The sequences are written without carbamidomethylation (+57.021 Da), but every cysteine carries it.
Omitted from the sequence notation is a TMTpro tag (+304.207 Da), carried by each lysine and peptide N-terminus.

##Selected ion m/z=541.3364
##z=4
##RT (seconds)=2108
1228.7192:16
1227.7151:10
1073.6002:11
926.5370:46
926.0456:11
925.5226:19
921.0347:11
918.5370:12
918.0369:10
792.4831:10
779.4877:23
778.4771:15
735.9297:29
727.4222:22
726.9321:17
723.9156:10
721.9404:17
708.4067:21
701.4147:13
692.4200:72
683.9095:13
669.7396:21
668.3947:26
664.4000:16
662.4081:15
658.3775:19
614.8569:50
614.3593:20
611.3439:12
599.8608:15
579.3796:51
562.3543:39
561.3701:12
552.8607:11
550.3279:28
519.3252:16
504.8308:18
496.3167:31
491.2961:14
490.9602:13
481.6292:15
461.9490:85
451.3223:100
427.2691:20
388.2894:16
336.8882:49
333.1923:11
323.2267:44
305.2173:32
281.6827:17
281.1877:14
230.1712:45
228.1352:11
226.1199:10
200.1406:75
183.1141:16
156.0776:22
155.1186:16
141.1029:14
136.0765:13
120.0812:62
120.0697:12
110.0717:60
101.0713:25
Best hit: RKDIFDSLQK
Reliability: almost certain
Mods: only the fixed ones | Matched intensity: 44% | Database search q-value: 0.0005 | From protein: Exopolyphosphatase PRUNE1 (Prune1, Q8BIW1) | Protein positions: 211-220 | Organism: Mus musculus
Fragment matches: [(101.0713, "imm(Q)"), (120.0812, "imm(F)"), (281.6827, "y2-NH3^2"), (305.2173, "intact tag"), (336.8882, "b3^3"), (451.3223, "y1"), (461.9490, "b6^3"), (490.9602, "b7^3"), (491.2961, "b7^3 iso1"), (496.3167, "b3-NH3^2"), (504.8308, "b3^2"), (552.8607, "b4-NH3^2"), (561.3701, "b4^2"), (562.3543, "y2-NH3"), (579.3796, "y2"), (683.9095, "b6-NH3^2"), (692.4200, "b6^2"), (726.9321, "b7-H2O^2"), (727.4222, "b7-NH3^2"), (735.9297, "b7^2"), (792.4831, "b8^2")]

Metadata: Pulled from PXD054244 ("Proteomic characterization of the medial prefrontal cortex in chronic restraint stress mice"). Material from Mus musculus was analysed. Conditions of this sample: material: medial prefrontal cortex. The sample was digested using trypsin. Instrument = Orbitrap Fusion Lumos.